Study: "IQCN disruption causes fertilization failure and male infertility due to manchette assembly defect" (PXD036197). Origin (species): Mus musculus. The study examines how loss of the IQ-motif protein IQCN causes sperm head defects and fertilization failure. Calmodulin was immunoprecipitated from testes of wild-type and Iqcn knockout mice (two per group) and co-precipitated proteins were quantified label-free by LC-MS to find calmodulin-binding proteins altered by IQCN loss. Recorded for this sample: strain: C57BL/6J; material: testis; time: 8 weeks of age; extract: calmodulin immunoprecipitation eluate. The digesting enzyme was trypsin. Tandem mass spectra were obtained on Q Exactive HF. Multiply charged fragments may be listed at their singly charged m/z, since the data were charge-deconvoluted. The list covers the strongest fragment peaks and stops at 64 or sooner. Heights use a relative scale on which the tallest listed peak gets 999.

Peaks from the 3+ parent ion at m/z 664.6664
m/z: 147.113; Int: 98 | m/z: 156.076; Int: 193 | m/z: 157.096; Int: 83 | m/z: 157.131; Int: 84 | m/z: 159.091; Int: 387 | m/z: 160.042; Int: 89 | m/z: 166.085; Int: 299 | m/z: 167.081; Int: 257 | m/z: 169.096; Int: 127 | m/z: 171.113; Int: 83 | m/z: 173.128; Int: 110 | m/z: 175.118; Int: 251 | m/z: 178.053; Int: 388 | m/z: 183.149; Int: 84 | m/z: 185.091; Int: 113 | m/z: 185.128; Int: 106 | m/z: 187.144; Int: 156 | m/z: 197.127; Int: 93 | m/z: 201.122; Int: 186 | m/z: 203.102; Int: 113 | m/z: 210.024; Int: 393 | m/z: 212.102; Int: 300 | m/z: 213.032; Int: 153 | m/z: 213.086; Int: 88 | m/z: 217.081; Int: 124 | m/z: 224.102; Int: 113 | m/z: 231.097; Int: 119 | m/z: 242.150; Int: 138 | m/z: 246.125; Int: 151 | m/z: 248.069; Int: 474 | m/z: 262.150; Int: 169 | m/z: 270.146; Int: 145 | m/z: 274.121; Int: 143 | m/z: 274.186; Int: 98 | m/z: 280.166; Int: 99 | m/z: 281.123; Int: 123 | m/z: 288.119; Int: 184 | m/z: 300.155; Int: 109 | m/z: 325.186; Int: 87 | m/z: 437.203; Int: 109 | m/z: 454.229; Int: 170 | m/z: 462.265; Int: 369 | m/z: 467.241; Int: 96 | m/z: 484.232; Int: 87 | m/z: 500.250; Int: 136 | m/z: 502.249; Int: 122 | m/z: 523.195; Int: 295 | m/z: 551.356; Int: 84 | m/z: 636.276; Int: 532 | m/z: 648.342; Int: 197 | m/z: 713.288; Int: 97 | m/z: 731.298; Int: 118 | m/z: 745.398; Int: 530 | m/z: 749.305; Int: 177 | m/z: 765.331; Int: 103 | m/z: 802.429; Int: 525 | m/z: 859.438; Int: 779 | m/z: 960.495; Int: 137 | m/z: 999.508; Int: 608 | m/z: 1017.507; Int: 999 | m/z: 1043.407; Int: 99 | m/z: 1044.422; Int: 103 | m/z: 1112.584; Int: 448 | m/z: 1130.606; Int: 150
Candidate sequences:
* SC(+57.02)LTTDALLGTGGPWSISR - almost certain, 99%
Mods: carbamidomethylation on C2
Elemental formula: C85H138N24O29S
Precursor mass error: -0.4 ppm
Share of listed intensity explained: 61%
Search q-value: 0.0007
From protein: IQ domain-containing protein N (Iqcn, A0A1D5RMD1)
Position in protein: 1402-1420
Explained peaks: 157.131 int(AL-CO), 159.091 immonium W, 171.113 int(LG), 173.128 int(SI-CO), 175.118 y1, 185.091 int(TT-H2O), 185.128 int(AL), 201.122 int(SI), 203.102 int(TT), 212.102 int(GGP), 217.081 int(TD), 246.125 int(C(+57.02)L-CO), 248.069 b2, 262.150 y2, 274.121 int(C(+57.02)L), 288.119 int(TDA), 300.155 int(DAL), 462.265 y4, 500.250 y10-H2O²⁺, 648.342 y5, 731.298 b7-H2O, 745.398 y6, 749.305 b7, 802.429 y7, 859.438 y8, 960.495 y9, 999.508 y10-H2O, 1017.507 y10, 1112.584 y11-H2O, 1130.606 y11